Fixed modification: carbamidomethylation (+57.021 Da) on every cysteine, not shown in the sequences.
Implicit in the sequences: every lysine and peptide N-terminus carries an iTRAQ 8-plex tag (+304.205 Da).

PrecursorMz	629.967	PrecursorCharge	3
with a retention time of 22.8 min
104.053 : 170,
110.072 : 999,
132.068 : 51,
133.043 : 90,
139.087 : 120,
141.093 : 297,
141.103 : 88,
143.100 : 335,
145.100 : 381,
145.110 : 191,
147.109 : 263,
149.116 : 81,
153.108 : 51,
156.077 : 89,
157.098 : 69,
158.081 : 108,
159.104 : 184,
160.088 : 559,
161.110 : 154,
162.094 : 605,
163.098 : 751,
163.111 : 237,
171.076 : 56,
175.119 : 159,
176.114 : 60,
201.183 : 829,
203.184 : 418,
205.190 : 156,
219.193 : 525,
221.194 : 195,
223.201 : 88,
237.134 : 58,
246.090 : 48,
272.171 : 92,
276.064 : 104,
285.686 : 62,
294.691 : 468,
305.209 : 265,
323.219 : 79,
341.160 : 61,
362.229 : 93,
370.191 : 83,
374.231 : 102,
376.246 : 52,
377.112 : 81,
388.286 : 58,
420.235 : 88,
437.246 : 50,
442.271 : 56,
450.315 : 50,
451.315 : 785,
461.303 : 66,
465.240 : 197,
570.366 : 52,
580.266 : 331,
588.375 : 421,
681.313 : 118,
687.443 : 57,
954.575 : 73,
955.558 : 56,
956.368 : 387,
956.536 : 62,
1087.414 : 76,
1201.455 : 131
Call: CDTCDMNVHK (confident, 99%)
PTMs: only the fixed ones
Formula: C62[13C]14H126N22[15N]2O25S3
Theoretical neutral mass: 1886.8898 Da
Share of listed intensity explained: 36%
Bonds covered: 8 of 9
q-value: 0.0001
Protein match: Protein kinase C alpha type (PRKCA, P17252)
Observed mass: 1886.879 Da
Stretches of unproven order: C4-D5
Fragment assignments:
104.053 : 170 [immonium M],
110.072 : 999 [immonium H],
132.068 : 51 [?],
133.043 : 90 [immonium C(cam)],
139.087 : 120 [?],
141.093 : 297 [?],
141.103 : 88 [?],
143.100 : 335 [?],
145.100 : 381 [?],
145.110 : 191 [?],
147.109 : 263 [?],
149.116 : 81 [?],
153.108 : 51 [?],
156.077 : 89 [?],
157.098 : 69 [?],
158.081 : 108 [?],
159.104 : 184 [?],
160.088 : 559 [?],
161.110 : 154 [?],
162.094 : 605 [?],
163.098 : 751 [?],
163.111 : 237 [?],
171.076 : 56 [?],
175.119 : 159 [?],
176.114 : 60 [?],
201.183 : 829 [?],
203.184 : 418 [?],
205.190 : 156 [?],
219.193 : 525 [?],
221.194 : 195 [?],
223.201 : 88 [?],
237.134 : 58 [?],
246.090 : 48 [?],
272.171 : 92 [?],
276.064 : 104 [?],
285.686 : 62 [?],
294.691 : 468 [y2(2+)],
305.209 : 265 [cleaved tag],
323.219 : 79 [?],
341.160 : 61 [?],
362.229 : 93 [?],
370.191 : 83 [?],
374.231 : 102 [?],
376.246 : 52 [?],
377.112 : 81 [internal DTC],
388.286 : 58 [?],
420.235 : 88 [?],
437.246 : 50 [a1],
442.271 : 56 [?],
450.315 : 50 [?],
451.315 : 785 [y1],
461.303 : 66 [?],
465.240 : 197 [b1],
570.366 : 52 [y2-18],
580.266 : 331 [b2],
588.375 : 421 [y2],
681.313 : 118 [b3],
687.443 : 57 [y3],
954.575 : 73 [?],
955.558 : 56 [?],
956.368 : 387 [b5],
956.536 : 62 [?],
1087.414 : 76 [b6],
1201.455 : 131 [b7]

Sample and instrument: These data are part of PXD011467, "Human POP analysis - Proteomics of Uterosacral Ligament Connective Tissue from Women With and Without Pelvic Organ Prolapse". This sample is of Homo sapiens origin. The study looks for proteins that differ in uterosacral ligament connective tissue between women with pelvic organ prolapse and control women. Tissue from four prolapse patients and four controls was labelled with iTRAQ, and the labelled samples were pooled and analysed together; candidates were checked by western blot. Protein cleavage by trypsin. Acquired on Q Exactive.